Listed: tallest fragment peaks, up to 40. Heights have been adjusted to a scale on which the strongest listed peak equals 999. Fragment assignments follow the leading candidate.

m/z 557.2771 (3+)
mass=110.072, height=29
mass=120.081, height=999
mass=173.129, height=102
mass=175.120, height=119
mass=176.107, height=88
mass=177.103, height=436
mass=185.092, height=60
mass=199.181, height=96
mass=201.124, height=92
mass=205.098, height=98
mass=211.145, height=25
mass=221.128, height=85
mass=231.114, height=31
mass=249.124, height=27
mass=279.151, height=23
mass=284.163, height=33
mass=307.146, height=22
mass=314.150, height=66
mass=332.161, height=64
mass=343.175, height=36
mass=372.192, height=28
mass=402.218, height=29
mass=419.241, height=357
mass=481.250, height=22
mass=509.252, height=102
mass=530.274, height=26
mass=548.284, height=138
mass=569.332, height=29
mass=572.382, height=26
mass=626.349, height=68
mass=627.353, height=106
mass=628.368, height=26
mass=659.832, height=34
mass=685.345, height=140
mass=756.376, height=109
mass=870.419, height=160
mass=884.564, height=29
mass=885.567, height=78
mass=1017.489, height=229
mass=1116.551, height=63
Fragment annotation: 110.072 (immonium H) | 120.081 (immonium F) | 173.129 (internal TV-CO) | 175.120 (y(1)) | 177.103 (a(2)) | 201.124 (internal TV) | 205.098 (b(2)) | 221.128 (internal FT-CO) | 231.114 (internal FT-H2O) | 249.124 (internal FT) | 343.175 (y(5)++) | 402.218 (y(3)-NH3) | 419.241 (y(3)) | 509.252 (y(8)++) | 530.274 (y(4)-H2O) | 548.284 (y(4)) | 659.832 (y(11)++) | 685.345 (y(5)) | 756.376 (y(6)) | 870.419 (y(7)) | 1017.489 (y(8)) | 1116.551 (y(9))
Best candidate: GFFTTVFNAHEPFR
Reliability: confident, 99%
Competing matches: -
PTMs: none
Elemental formula: C80H108N20O20
Calculated mass: 1668.8049 Da
Precursor error: +2.7 ppm
Intensity explained: 79%
Cleavages seen: 10 of 13
From protein: E3 ubiquitin-protein ligase RNF5 (RNF5, Q99942)
Order not shown by the fragments: G1-F2, P12-F13

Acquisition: The sample is from Homo sapiens. Fragmentation used: HCD.